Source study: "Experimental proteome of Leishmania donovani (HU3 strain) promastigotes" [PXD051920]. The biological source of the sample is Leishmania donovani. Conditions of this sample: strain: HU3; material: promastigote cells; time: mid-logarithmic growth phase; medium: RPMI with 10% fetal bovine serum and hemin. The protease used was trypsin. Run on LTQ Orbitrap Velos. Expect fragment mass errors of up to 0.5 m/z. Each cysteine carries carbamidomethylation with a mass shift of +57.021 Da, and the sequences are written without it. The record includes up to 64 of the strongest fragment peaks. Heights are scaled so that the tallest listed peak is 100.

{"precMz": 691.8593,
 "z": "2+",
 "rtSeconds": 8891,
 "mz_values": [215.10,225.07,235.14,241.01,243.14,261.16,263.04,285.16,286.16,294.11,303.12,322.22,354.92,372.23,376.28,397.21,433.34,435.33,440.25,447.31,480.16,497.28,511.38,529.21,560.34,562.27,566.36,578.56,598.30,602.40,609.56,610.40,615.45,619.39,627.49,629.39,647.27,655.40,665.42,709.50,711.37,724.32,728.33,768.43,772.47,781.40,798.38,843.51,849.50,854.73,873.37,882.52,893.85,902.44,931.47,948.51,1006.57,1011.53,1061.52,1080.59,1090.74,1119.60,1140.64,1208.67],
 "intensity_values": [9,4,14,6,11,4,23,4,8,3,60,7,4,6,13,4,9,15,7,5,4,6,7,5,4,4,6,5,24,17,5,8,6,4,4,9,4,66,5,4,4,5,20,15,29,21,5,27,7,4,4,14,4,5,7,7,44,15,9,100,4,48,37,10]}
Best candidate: VE[+14.0157]EENIGYLFR (probable, 90%)
Mods: methylation on E2; Calculated mass: 1381.6878 Da; Precursor error: +11.8 ppm; Bonds covered: 9 of 10; From protein: Isopentenyl-diphosphate delta-isomerase (Type II), putative (CGC20_14125, A0A3Q8IQB4); Residues: 246-256; Measured neutral mass: 1381.704 Da; Order taken from the database: V1-E2
Annotation:
215.10: a2
225.07: b2-H2O
243.14: b2
322.22: y2
372.23: b3
435.33: y3
598.30: y4
655.40: y5
711.37: b6-NH3
728.33: b6
768.43: y6
882.52: y7
931.47: b8-NH3
948.51: b8
1011.53: y8
1061.52: b9
1140.64: y9
1208.67: b10